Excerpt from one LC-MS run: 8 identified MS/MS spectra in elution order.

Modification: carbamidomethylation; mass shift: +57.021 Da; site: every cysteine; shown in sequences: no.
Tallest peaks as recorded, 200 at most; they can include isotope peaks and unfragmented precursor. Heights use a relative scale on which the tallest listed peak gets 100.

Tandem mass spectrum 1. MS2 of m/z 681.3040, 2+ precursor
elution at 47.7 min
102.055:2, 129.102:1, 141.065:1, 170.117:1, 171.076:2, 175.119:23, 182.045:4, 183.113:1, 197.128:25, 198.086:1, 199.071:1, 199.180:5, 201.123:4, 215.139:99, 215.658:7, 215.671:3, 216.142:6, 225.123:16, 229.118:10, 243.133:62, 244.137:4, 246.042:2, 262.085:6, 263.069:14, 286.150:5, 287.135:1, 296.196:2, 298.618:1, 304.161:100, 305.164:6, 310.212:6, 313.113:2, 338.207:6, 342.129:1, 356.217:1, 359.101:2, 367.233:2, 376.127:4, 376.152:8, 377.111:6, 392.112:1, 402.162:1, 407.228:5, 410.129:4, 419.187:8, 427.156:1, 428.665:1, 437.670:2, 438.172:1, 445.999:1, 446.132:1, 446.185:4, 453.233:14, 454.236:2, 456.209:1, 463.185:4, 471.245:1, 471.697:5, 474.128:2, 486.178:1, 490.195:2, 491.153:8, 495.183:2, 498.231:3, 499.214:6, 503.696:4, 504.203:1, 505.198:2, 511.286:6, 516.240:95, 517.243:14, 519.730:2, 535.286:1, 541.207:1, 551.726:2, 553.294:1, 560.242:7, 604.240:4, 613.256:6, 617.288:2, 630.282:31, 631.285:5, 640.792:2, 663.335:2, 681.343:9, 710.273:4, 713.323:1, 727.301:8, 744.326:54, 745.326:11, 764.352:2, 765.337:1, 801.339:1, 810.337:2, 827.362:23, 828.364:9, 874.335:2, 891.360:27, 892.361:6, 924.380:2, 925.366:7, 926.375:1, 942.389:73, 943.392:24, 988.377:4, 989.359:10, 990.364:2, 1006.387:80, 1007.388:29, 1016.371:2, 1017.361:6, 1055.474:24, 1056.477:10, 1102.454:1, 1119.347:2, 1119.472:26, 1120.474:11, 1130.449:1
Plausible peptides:
1. ELIDM[Oxidation]NNPDER	near certain, 99%
Calculated monoisotopic mass: 1360.5929 Da
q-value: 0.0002
Peak labels: 102.055 is a1, 175.119 is y1, 201.123 is ID-CO internal, 215.139 is a2, 216.142 is a2 M+1, 225.123 is b2-H2O, 229.118 is ID internal, 243.133 is b2, 244.137 is b2 M+1, 262.085 is M[Oxidation]N internal, 263.069 is DM[Oxidation] internal, 286.150 is y2-H2O, 287.135 is y2-NH3, 304.161 is y2, 305.164 is y2 M+1, 338.207 is b3-H2O, 342.129 is PDE internal, 356.217 is b3, 376.127 is M[Oxidation]NN internal, 376.152 is IDM[Oxidation] internal, 377.111 is DM[Oxidation]N internal, 402.162 is y3-NH3, 419.187 is y3, 437.670 is y7-NH3²⁺, 438.172 is y7-NH3²⁺ M+1, 446.185 is y7²⁺, 453.233 is b4-H2O, 454.236 is b4-H2O M+1, 471.245 is b4, 471.697 is y8-CH4SO²⁺, 490.195 is IDM[Oxidation]N internal, 491.153 is DM[Oxidation]NN internal, 495.183 is y8-NH3²⁺, 498.231 is y4-H2O, 499.214 is y4-NH3, 503.696 is y8²⁺, 504.203 is y8²⁺ M+1, 516.240 is y4, 517.243 is y4 M+1, 551.726 is y9-NH3²⁺, 560.242 is y9²⁺, 613.256 is y5-NH3, 630.282 is y5, 631.285 is y5 M+1, 727.301 is y6-NH3, 744.326 is y6, 745.326 is y6 M+1, 827.362 is y7-CH4SO, 828.364 is y7-CH4SO M+1, 874.335 is y7-NH3, 891.360 is y7, 892.361 is y7 M+1, 942.389 is y8-CH4SO, 943.392 is y8-CH4SO M+1, 988.377 is y8-H2O, 989.359 is y8-NH3, 990.364 is y8-NH3 M+1, 1006.387 is y8, 1007.388 is y8 M+1, 1055.474 is y9-CH4SO, 1056.477 is y9-CH4SO M+1, 1102.454 is y9-NH3, 1119.472 is y9, 1120.474 is y9 M+1

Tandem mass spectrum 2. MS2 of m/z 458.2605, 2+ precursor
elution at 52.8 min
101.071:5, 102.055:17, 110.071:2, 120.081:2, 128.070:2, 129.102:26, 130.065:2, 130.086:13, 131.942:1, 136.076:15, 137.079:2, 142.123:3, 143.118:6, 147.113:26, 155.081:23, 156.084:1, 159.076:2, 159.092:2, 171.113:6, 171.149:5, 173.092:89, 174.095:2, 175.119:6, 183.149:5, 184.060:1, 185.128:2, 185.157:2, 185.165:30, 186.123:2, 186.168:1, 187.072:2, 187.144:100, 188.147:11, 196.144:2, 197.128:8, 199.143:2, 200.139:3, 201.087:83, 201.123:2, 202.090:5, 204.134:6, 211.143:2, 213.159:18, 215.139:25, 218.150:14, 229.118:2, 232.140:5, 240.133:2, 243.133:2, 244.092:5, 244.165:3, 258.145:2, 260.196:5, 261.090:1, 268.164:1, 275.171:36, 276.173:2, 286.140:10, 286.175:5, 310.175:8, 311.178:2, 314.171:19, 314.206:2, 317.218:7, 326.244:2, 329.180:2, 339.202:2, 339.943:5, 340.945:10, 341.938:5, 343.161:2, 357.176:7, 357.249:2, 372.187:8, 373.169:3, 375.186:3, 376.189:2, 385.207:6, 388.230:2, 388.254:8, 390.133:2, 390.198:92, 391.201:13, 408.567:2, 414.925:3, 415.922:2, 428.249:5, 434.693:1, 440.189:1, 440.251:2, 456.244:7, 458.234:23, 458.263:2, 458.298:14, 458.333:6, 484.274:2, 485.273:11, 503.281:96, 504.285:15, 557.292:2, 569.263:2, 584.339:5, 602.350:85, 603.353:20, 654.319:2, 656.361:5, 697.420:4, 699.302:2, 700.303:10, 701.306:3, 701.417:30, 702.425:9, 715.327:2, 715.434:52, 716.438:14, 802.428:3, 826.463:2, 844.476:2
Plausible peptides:
1. AEIVIDGAK	near certain, 99%
Calculated monoisotopic mass: 914.5073 Da
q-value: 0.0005
Peak labels: 102.055 is immonium E, 129.102 is y1-H2O, 130.086 is y1-NH3, 147.113 is y1, 173.092 is a2, 174.095 is a2 M+1, 185.165 is IV-CO internal, 186.168 is IV-CO internal M+1, 200.139 is y2-H2O, 201.087 is b2, 201.123 is y2-NH3, 202.090 is b2 M+1, 213.159 is IV internal, 215.139 is EI-CO internal, 218.150 is y2, 229.118 is ID internal, 243.133 is EI internal, 244.092 is DGA internal, 258.145 is y3-NH3, 275.171 is y3, 276.173 is y3 M+1, 286.140 is IDG internal, 286.175 is a3, 314.171 is b3, 326.244 is IVI internal, 357.176 is IDGA internal, 372.187 is y4-H2O, 373.169 is y4-NH3, 385.207 is VIDG internal, 390.198 is y4, 391.201 is y4 M+1, 458.263 is precursor²⁺, 485.273 is y5-H2O, 503.281 is y5, 504.285 is y5 M+1, 584.339 is y6-H2O, 602.350 is y6, 603.353 is y6 M+1, 697.420 is y7-H2O, 715.434 is y7, 716.438 is y7 M+1, 826.463 is y8-H2O, 844.476 is y8

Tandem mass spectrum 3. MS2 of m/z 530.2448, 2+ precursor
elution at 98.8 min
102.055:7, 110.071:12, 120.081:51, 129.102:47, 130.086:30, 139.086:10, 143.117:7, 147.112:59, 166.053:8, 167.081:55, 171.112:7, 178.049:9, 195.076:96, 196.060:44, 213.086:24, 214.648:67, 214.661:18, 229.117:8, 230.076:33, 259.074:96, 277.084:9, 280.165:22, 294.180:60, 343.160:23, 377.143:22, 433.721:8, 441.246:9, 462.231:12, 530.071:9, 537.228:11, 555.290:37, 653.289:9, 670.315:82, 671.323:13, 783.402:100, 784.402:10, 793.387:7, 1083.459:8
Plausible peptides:
1. EM[Oxidation]IDNFFK	near certain, 99%
Calculated monoisotopic mass: 1058.4743 Da
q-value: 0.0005
Peak labels: 102.055 is a1, 120.081 is immonium F, 129.102 is y1-H2O, 130.086 is y1-NH3, 147.112 is y1, 213.086 is b2-CH4SO, 229.117 is ID internal, 230.076 is DN internal, 259.074 is b2-H2O, 277.084 is b2, 294.180 is y2, 343.160 is IDN internal, 377.143 is DNF internal, 441.246 is y3, 555.290 is y4, 653.289 is y5-NH3, 670.315 is y5, 671.323 is y5 M+1, 783.402 is y6, 784.402 is y6 M+1

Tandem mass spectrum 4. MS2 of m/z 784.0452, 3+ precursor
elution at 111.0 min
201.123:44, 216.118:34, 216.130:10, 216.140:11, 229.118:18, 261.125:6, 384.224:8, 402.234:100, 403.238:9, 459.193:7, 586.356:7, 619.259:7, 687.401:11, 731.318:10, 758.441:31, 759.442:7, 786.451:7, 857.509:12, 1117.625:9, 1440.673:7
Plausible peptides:
1. DLTM[Oxidation]IM[Oxidation]AAHGCPYVATAIPGTK	very likely, 90%
Calculated monoisotopic mass: 2349.1167 Da
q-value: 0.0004
Peak labels: 201.123 is a2, 229.118 is b2, 261.125 is M[Oxidation]I internal, 384.224 is y4-H2O, 402.234 is y4, 403.238 is y4 M+1, 459.193 is b4-H2O, 586.356 is y6, 687.401 is y7, 758.441 is y8, 759.442 is y8 M+1, 857.509 is y9, 1117.625 is y11

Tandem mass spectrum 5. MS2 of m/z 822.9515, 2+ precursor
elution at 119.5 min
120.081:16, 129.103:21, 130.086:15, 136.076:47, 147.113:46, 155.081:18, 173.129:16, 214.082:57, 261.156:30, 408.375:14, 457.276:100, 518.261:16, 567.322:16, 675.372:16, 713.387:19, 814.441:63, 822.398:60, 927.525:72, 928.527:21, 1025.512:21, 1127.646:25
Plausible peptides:
1. SIGPYSLITQQPVGGK	very likely, 90%
Calculated monoisotopic mass: 1643.8883 Da
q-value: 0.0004
Peak labels: 129.103 is y1-H2O, 130.086 is y1-NH3, 136.076 is immonium Y, 147.113 is y1, 155.081 is GP internal, 173.129 is a2, 261.156 is y3, 457.276 is y5, 518.261 is b5, 675.372 is PYSLIT internal, 713.387 is y7, 814.441 is y8, 927.525 is y9, 928.527 is y9 M+1, 1127.646 is y11

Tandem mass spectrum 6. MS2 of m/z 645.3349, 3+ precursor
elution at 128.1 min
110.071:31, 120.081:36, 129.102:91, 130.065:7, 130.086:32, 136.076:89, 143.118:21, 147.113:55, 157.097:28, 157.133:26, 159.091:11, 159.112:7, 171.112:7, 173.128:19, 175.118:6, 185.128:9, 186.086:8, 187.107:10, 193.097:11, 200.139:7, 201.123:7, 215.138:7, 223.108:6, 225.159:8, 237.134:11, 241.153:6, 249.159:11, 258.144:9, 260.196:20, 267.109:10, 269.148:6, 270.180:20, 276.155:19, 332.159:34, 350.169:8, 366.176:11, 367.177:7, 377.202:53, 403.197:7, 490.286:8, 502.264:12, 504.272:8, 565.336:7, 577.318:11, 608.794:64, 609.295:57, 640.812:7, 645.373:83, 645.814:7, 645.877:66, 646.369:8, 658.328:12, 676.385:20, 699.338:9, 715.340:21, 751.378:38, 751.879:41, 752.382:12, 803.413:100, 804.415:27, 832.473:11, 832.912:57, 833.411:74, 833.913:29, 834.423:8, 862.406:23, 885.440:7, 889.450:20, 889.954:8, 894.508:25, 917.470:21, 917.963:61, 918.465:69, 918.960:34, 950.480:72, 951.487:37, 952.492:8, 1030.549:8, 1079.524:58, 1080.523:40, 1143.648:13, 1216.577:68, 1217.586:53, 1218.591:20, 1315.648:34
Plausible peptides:
1. VGIYSVVHEFPESITEK	near certain, 99%
Calculated monoisotopic mass: 1932.9833 Da
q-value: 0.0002
Peak labels: 110.071 is immonium H, 120.081 is immonium F, 129.102 is a2, 130.086 is y1-NH3, 136.076 is immonium Y, 143.118 is GI-CO internal, 147.113 is y1, 157.097 is b2, 159.112 is SV-CO internal, 171.112 is GI internal, 173.128 is SI-CO internal, 187.107 is SV internal, 201.123 is SI internal, 215.138 is IT internal, 237.134 is y4-NH3²⁺, 258.144 is y2-H2O, 267.109 is HE internal, 270.180 is b3, 276.155 is y2, 332.159 is YSV-H2O internal, 350.169 is YSV internal, 366.176 is VHE internal, 377.202 is y3, 490.286 is y4, 502.264 is b5-H2O, 577.318 is y5, 608.794 is y10²⁺, 609.295 is y10²⁺ M+1, 658.328 is y11²⁺, 751.378 is y13²⁺, 751.879 is y13²⁺ M+1, 752.382 is y13²⁺ M+2, 803.413 is y7, 804.415 is y7 M+1, 832.912 is y14²⁺, 833.411 is y14²⁺ M+1, 833.913 is y14²⁺ M+2, 885.440 is b16-H2O²⁺, 889.450 is y15²⁺, 889.954 is y15²⁺ M+1, 917.963 is y16²⁺, 918.465 is y16²⁺ M+1, 918.960 is y16²⁺ M+2, 950.480 is y8, 951.487 is y8 M+1, 952.492 is y8 M+2, 1079.524 is y9, 1080.523 is y9 M+1, 1216.577 is y10, 1217.586 is y10 M+1, 1218.591 is y10 M+2, 1315.648 is y11

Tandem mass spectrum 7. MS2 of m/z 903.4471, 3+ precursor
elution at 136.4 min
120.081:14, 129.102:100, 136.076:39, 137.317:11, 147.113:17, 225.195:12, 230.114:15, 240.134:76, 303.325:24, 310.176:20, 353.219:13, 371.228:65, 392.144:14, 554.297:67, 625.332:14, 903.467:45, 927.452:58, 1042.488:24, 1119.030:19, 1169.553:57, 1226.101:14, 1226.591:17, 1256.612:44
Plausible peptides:
1. EKITWFEDFKQTLDTSNAPFYK	very likely, 90%
Calculated monoisotopic mass: 2707.3170 Da
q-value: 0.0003
Peak labels: 120.081 is immonium F, 129.102 is y1-H2O, 136.076 is immonium Y, 147.113 is y1, 230.114 is QT internal, 240.134 is b2-H2O, 310.176 is y2, 353.219 is b3-H2O, 371.228 is b3, 392.144 is FED internal, 554.297 is y4, 625.332 is y5, 927.452 is y8, 1042.488 is y9, 1119.030 is y18²⁺, 1169.553 is y19²⁺, 1226.101 is y20²⁺, 1256.612 is y11

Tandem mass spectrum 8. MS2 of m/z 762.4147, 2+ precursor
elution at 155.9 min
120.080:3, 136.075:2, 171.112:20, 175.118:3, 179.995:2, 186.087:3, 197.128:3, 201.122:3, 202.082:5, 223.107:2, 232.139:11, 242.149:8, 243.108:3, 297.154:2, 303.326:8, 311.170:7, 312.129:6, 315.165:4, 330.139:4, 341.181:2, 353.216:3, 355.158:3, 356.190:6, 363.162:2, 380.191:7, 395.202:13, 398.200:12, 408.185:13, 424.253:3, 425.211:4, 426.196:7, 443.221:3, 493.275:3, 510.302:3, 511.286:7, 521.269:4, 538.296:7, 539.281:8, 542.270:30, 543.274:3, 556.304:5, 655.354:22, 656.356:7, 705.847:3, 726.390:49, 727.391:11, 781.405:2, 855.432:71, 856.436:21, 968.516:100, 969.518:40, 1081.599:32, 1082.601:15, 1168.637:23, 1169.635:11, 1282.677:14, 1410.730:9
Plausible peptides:
1. LGANSLLEALFYGR	near certain, 99%
Calculated monoisotopic mass: 1522.8144 Da
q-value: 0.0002
Peak labels: 120.080 is immonium F, 136.075 is immonium Y, 171.112 is b2, 175.118 is y1, 186.087 is AN internal, 201.122 is SL internal, 202.082 is NS internal, 232.139 is y2, 242.149 is b3, 243.108 is GAN internal, 297.154 is NSL-H2O internal, 315.165 is NSL internal, 330.139 is GANS internal, 356.190 is b4, 395.202 is y3, 425.211 is b5-H2O, 426.196 is b5-NH3, 443.221 is b5, 538.296 is b6-H2O, 539.281 is b6-NH3, 542.270 is y4, 543.274 is y4 M+1, 556.304 is b6, 655.354 is y5, 656.356 is y5 M+1, 726.390 is y6, 727.391 is y6 M+1, 781.405 is b8-NH3, 855.432 is y7, 856.436 is y7 M+1, 968.516 is y8, 969.518 is y8 M+1, 1081.599 is y9, 1082.601 is y9 M+1, 1168.637 is y10, 1169.635 is y10 M+1, 1282.677 is y11, 1410.730 is y13

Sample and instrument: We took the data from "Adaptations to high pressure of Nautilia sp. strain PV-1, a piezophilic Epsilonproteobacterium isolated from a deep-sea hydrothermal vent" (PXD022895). The origin of the sample is Nautilia sp. PV-1. Experimental condition: strain: PV-1; material: cells; genome: NZ_CP026530. Digestion of the proteins employed trypsin. Instrument used: Q Exactive HF.